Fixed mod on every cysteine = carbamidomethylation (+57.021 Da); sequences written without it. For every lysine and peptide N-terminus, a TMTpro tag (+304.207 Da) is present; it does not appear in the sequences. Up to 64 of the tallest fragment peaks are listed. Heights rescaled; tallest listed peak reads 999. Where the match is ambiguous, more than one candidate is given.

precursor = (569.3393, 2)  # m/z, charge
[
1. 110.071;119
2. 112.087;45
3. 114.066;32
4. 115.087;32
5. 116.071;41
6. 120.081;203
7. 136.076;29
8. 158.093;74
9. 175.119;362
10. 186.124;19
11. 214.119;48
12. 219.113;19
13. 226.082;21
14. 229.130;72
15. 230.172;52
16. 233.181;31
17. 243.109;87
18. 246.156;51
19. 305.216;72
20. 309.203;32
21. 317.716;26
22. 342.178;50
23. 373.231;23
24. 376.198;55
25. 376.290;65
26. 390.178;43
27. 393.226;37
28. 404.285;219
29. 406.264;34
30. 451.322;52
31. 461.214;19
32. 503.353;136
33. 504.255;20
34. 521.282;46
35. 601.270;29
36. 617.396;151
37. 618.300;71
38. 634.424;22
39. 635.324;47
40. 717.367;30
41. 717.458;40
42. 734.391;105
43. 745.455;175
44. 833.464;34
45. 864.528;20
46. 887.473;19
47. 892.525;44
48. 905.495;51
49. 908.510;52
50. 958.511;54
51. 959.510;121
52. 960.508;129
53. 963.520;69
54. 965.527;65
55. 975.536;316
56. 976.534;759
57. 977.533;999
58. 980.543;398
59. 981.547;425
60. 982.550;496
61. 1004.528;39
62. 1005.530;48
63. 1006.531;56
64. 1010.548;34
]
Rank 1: VVNQFAR
Conf.: high
Mods: only the fixed ones
Chemical formula: C45[13C]7H85N13[15N]2O13
Calculated monoisotopic mass: 1136.6627 Da
Cleavages seen: 6 of 6
Protein match: Mitochondrial intermediate peptidase (MIPEP, Q99797)
Measured neutral mass: 1136.664 Da
Labelled peaks:
[
1. 110.071;119 (none)
2. 112.087;45 (immonium R-NH3)
3. 114.066;32 (none)
4. 115.087;32 (none)
5. 116.071;41 (none)
6. 120.081;203 (immonium F)
7. 136.076;29 (none)
8. 158.093;74 (y1-NH3+)
9. 175.119;362 (y1+)
10. 186.124;19 (none)
11. 214.119;48 (none)
12. 219.113;19 (none)
13. 226.082;21 (none)
14. 229.130;72 (y2-NH3+)
15. 230.172;52 (none)
16. 233.181;31 (none)
17. 243.109;87 (none)
18. 246.156;51 (y2+)
19. 305.216;72 (whole tag)
20. 309.203;32 (none)
21. 317.716;26 (none)
22. 342.178;50 (internal-VNQ)
23. 373.231;23 (none)
24. 376.198;55 (y3-NH3+)
25. 376.290;65 (a1+)
26. 390.178;43 (internal-NQF)
27. 393.226;37 (y3+)
28. 404.285;219 (b1+)
29. 406.264;34 (none)
30. 451.322;52 (none)
31. 461.214;19 (internal-NQFA)
32. 503.353;136 (b2+)
33. 504.255;20 (y4-NH3+)
34. 521.282;46 (y4+)
35. 601.270;29 (none)
36. 617.396;151 (b3+)
37. 618.300;71 (y5-NH3+)
38. 634.424;22 (none)
39. 635.324;47 (y5+)
40. 717.367;30 (y6-NH3+)
41. 717.458;40 (a4+)
42. 734.391;105 (y6+)
43. 745.455;175 (b4+)
44. 833.464;34 (none)
45. 864.528;20 (a5+)
46. 887.473;19 (none)
47. 892.525;44 (b5+)
48. 905.495;51 (none)
49. 908.510;52 (none)
50. 958.511;54 (none)
51. 959.510;121 (none)
52. 960.508;129 (none)
53. 963.520;69 (none)
54. 965.527;65 (none)
55. 975.536;316 (none)
56. 976.534;759 (none)
57. 977.533;999 (none)
58. 980.543;398 (none)
59. 981.547;425 (none)
60. 982.550;496 (none)
61. 1004.528;39 (none)
62. 1005.530;48 (none)
63. 1006.531;56 (none)
64. 1010.548;34 (none)
]

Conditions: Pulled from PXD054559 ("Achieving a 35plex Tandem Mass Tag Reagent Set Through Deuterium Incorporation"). The sample was prepared from Homo sapiens. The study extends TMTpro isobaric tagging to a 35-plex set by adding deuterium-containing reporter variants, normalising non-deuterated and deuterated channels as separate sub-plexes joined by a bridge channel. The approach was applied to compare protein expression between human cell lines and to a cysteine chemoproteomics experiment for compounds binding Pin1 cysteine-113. The proteins had been digested by trypsin. Fragmentation = HCD.